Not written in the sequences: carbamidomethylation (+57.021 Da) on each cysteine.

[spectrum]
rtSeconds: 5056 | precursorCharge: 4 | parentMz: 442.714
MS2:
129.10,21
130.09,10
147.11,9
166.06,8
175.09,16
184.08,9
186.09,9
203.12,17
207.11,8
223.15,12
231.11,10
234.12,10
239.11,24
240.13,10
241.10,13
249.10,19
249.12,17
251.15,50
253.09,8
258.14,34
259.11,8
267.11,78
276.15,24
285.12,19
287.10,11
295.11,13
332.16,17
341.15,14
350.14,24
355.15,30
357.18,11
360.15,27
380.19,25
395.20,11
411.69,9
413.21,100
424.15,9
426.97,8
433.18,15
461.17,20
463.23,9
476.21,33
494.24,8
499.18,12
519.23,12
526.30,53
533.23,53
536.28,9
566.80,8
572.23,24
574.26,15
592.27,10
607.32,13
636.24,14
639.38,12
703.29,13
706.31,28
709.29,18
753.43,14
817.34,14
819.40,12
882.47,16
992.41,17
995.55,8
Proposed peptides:
1) M(+15.99)FEPDHLENILHEK (confidence 0.99)
Chemical formula: C78H118N20O25S
Backbone bonds with an ion: 11 of 13
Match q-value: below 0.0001
Measured neutral mass: 1766.827 Da
Explained peaks: y1-H2O (129.10) | y1-NH3 (130.09) | y1 (147.11) | y3(2+) (207.11) | b2-CH4SO (231.11) | y2-H2O (258.14) | y2 (276.15) | b2 (295.11) | PDH internal (350.14) | LEN internal (357.18) | b3-CH4SO (360.15) | HLE internal (380.19) | y3-H2O (395.20) | y3 (413.21) | b3 (424.15) | PDHL internal (463.23) | HLEN internal (494.24) | y4 (526.30) | y9(2+) (566.80) | b5-CH4SO (572.23) | PDHLE internal (592.27) | y5 (639.38) | PDHLEN internal (706.31) | b6-CH4SO (709.29) | y6 (753.43) | y7 (882.47) | y8 (995.55)

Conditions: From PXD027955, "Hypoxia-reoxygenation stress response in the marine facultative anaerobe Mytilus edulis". Sampled organism(s): Mytilus edulis. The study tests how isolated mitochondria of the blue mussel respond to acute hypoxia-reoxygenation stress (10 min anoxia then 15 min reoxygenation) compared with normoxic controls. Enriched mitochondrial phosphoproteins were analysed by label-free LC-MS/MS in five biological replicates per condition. Conditions of this sample: material: digestive gland mitochondria; extract: phosphoprotein enrichment; treatment: hypoxia-reoxygenation (10 min anoxia, 15 min reoxygenation). Enzymatic digestion was performed using trypsin. The mass spectrometer was Q Exactive.